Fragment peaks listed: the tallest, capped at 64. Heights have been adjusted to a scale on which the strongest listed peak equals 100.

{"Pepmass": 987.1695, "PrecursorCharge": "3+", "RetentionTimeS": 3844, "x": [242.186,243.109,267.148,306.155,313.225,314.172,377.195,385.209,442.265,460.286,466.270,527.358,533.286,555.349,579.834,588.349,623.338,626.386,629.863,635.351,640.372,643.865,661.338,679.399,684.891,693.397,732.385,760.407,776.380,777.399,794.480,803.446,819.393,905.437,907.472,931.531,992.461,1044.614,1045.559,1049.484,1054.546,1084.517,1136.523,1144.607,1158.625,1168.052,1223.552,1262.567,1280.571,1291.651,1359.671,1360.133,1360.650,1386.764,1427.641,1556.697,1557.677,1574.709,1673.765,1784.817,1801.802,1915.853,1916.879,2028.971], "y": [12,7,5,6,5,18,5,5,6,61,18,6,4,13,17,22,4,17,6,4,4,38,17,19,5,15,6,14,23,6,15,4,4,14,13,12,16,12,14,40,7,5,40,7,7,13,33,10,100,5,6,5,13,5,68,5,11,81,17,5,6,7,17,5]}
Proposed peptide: KLAEIAPAHINQVFFGSSGSESNDTAIR
Match confidence: tentative
Could also be: KLAELAPAHLNQVFFGSSGSESNDTAIR (tentative)
Mass alone cannot separate the I and L versions.
Measured neutral mass: 2958.487 Da
Identified fragments under the best match: 460.286 y4 | 776.380 y7 | 905.437 y8 | 992.461 y9 | 1049.484 y10 | 1136.523 y11 | 1223.552 y12 | 1280.571 y13 | 1427.641 y14 | 1574.709 y15 | 1673.765 y16 | 1801.802 y17 | 1915.853 y18 | 2028.971 y19 | 1359.671 y26^2 | 242.186 b2 | 313.225 b3 | 442.265 b4 | 555.349 b5 | 626.386 b6 | 794.480 b8 | 931.531 b9 | 466.270 b9^2 | 1044.614 b10 | 579.834 b11^2 | 643.865 b12^2 | 693.397 b13^2 | 1262.567 y13-H2O | 1556.697 y15-H2O | 1557.677 y15-NH3 | 1784.817 y17-NH3 | 635.351 b12-NH3^2 | 684.891 b13-NH3^2 | 527.358 a5 | 243.109 int NQ | 306.155 int PAH | 314.172 int LAE | 377.195 int APAH | 385.209 int AEIA | 533.286 int PAHIN | 661.338 int PAHINQ

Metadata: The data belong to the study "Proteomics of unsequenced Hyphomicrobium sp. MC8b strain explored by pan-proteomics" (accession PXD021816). Organism(s): Hyphomicrobium sp. MC8b. The sample: strain: MC8b; material: cells; medium: mineral minimal medium; time: exponential phase; genome: PRJEB40967. The protease used was trypsin. The instrument was Q Exactive HF.